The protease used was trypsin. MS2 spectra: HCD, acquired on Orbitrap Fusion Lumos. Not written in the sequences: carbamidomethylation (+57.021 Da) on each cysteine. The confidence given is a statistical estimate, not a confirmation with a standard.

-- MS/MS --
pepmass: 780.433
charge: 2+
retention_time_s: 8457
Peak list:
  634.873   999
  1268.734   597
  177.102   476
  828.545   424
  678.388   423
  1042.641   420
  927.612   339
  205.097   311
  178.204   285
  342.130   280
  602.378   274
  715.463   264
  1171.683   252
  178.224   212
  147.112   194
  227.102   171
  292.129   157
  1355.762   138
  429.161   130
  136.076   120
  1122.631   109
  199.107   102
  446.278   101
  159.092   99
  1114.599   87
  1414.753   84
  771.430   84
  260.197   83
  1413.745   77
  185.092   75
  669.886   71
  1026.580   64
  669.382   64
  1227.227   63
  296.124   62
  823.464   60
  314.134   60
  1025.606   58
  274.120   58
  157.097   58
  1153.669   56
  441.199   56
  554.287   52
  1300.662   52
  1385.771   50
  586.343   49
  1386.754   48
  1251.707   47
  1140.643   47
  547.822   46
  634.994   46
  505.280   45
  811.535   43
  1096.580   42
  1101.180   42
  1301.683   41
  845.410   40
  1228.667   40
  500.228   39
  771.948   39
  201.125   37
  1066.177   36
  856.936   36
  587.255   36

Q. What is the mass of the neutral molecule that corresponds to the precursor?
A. M = (m/z − 1.00728) × 2 = 1558.851 Da.

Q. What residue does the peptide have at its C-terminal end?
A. K (lysine).

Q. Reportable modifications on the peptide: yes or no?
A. No modifications to list.

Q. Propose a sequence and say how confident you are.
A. GFSPEDVLIRWLK (0.99)

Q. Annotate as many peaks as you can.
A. {"y(1)": 147.112, "y(2)": 260.197, "y(3)": 446.278, "y(4)": 602.378, "y(5)": 715.463, "y(6)": 828.545, "y(7)": 927.612, "y(8)": 1042.641, "y(9)": 1171.683, "y(9)²⁺": 586.343, "y(10)": 1268.734, "y(10)²⁺": 634.873, "y(11)": 1355.762, "y(11)²⁺": 678.388, "b(2)": 205.097, "b(3)": 292.129, "b(8)": 845.410, "b(10)": 1114.599, "b(11)": 1300.662, "b(12)": 1413.745, "y(8)-NH3": 1025.606, "y(9)-H2O": 1153.669, "y(10)-NH3": 1251.707, "y(11)-H2O²⁺": 669.382, "b(3)-H2O": 274.120, "b(10)-H2O": 1096.580, "a(2)": 177.102, "parent-H2O²⁺": 771.430, "internal-SP-CO": 157.097, "internal-SP": 185.092, "internal-PE-CO": 199.107, "internal-PE": 227.102, "internal-SPE-H2O": 296.124, "internal-SPE": 314.134, "internal-PED": 342.130, "internal-SPED": 429.161, "internal-PEDV": 441.199, "Imm-W": 159.092, "y(11)-H2O²⁺ isotope": 669.886, "b(12) isotope": 1414.753}

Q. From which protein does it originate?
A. Ig-like domain-containing protein (H9H2V9), residues 254 to 266; the same sequence is also encoded elsewhere (other genes: 1).

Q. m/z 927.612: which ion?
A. The ion y(7) gives the peak at m/z 927.612; it corresponds to the last 7 residues (VLIRWLK), charge 1+.

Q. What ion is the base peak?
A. The m/z 634.873 peak is y(10)²⁺, meaning the last 10 residues (PEDVLIRWLK), charge 2+.